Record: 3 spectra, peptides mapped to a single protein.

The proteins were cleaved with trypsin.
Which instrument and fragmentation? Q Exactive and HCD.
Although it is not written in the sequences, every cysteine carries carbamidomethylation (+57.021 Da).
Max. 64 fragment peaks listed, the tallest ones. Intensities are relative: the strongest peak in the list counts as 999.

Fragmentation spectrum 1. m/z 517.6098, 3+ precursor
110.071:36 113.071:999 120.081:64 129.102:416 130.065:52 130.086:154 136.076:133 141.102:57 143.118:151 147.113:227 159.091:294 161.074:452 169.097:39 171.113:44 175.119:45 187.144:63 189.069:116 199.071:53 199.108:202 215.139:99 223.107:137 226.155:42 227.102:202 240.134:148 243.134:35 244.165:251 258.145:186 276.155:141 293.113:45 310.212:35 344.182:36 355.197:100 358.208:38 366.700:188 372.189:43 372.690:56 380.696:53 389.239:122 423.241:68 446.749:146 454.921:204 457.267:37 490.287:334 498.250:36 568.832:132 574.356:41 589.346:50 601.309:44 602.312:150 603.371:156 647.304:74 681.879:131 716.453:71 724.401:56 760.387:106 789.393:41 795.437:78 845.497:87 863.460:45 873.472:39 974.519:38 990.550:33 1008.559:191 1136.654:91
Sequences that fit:
1. GMPEKYEIITLEK (99%)
Fragment annotation: 147.113: y1, 276.155: y2, 389.239: y3, 490.287: y4, 603.371: y5, 716.453: y6, 845.497: y7, 1008.559: y8, 1136.654: y9, 568.832: y9^2+, 681.879: y11^2+, 454.921: y11^3+, 189.069: b2, 129.102: y1-H2O, 130.086: y1-NH3, 258.145: y2-H2O, 990.550: y8-H2O, 161.074: a2, 344.182: TLE internal, 355.197: PEK internal, 457.267: EIIT internal, 647.304: PEKYE internal, 760.387: PEKYEI internal, 136.076: imm(Y)

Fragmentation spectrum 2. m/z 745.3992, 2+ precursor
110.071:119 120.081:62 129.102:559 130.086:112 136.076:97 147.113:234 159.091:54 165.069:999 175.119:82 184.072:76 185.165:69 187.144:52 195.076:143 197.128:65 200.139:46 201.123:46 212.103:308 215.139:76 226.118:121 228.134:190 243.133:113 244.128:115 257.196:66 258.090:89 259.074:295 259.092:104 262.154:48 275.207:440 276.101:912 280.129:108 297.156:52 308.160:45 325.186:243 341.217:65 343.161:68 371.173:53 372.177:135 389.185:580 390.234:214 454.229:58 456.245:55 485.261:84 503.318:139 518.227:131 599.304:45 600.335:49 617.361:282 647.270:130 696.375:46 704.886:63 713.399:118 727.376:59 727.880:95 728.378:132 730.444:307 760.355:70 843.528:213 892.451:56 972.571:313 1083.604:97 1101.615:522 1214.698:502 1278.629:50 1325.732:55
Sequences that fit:
1. M[Oxidation]QLEEIINLDKK (99%)
Fragment annotation: 147.113: y1, 275.207: y2, 390.234: y3, 503.318: y4, 617.361: y5, 730.444: y6, 843.528: y7, 972.571: y8, 1101.615: y9, 1214.698: y10, 276.101: b2, 389.185: b3, 518.227: b4, 647.270: b5, 760.355: b6, 129.102: y1-H2O, 130.086: y1-NH3, 257.196: y2-H2O, 600.335: y5-NH3, 1083.604: y9-H2O, 1325.732: y11-NH3, 212.103: b2-CH4SO, 258.090: b2-H2O, 259.074: b2-NH3, 325.186: b3-CH4SO, 371.173: b3-H2O, 454.229: b4-CH4SO, 713.399: p-CH4SO^2+, 200.139: IN-CO internal, 215.139: LE-CO internal, 228.134: IN internal, 243.133: LE internal, 244.128: DK internal, 259.092: EE internal, 341.217: IIN internal, 343.161: NLD internal, 372.177: LEE internal, 456.245: INLD internal, 485.261: LEEI internal

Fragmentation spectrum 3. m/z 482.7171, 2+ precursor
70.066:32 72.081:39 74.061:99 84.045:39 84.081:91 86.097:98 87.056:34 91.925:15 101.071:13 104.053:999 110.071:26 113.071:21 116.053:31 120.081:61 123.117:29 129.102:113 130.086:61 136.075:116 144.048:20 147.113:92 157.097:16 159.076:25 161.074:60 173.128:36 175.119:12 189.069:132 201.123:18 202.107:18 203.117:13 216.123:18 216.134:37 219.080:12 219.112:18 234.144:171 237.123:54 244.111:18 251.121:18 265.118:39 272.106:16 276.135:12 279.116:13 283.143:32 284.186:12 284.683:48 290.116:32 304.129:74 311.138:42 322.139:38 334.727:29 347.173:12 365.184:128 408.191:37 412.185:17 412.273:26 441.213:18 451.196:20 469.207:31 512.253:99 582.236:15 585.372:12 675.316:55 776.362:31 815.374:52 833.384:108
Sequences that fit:
1. MGTYFMSK (99%)
Fragment annotation: 147.113: y1, 234.144: y2, 365.184: y3, 512.253: y4, 675.316: y5, 776.362: y6, 833.384: y7, 189.069: b2, 290.116: b3, 129.102: y1-H2O, 130.086: y1-NH3, 216.134: y2-H2O, 347.173: y3-H2O, 815.374: y7-H2O, 408.191: y7-H2O^2+, 272.106: b3-H2O, 582.236: b5-H2O, 161.074: a2, 159.076: GT internal, 219.080: MS internal, 237.123: TY-CO internal, 251.121: FM-CO internal, 265.118: TY internal, 279.116: FM internal, 283.143: YF-CO internal, 304.129: GTY-H2O internal, 311.138: YF internal, 322.139: GTY internal, 412.185: TYF internal, 469.207: GTYF internal, 74.061: imm(T), 84.081: imm(K-NH3), 104.053: imm(M), 120.081: imm(F), 136.075: imm(Y)

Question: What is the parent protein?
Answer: Acetylornithine aminotransferase (argD, A3DGK8, Acetivibrio thermocellus).

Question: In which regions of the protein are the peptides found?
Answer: MQLEEIINLDKK (1-12), GMPEKYEIITLEK (125-137), MGTYFMSK (312-319).

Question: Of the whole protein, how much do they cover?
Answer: 33 of 400 residues (8%).